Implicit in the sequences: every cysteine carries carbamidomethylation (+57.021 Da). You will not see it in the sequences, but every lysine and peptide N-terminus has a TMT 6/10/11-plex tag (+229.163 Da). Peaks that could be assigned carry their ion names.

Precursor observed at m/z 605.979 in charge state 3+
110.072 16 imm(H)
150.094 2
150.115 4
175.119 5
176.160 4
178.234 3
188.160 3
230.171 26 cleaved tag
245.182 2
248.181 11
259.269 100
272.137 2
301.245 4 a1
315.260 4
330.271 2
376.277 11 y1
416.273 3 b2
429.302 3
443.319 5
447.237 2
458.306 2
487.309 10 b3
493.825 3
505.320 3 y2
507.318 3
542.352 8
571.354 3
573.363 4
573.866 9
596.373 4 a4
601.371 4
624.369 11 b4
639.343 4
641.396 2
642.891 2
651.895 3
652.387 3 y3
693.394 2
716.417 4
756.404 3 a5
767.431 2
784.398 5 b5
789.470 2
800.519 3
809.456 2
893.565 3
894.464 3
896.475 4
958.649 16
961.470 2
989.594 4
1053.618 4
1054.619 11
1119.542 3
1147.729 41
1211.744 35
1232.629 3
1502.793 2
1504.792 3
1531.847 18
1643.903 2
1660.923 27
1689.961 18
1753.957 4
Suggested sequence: VSAHCHENFEK
Assignment confidence: strong
Theoretical neutral mass: 1814.9139 Da | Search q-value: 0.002 | Protein match: Spore germination lipase LipC (lipC, P42969) | Taxon: Bacillus subtilis | Observed mass: 1814.915 Da

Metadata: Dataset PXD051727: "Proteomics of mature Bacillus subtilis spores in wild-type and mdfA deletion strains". Sample source (organism): Bacillus subtilis PY79. Conditions of this sample: strain: PY79; material: mature spores; extract: high pH reversed-phase peptide fraction; fraction: 5. The digesting enzyme was trypsin. Acquired on Orbitrap Fusion.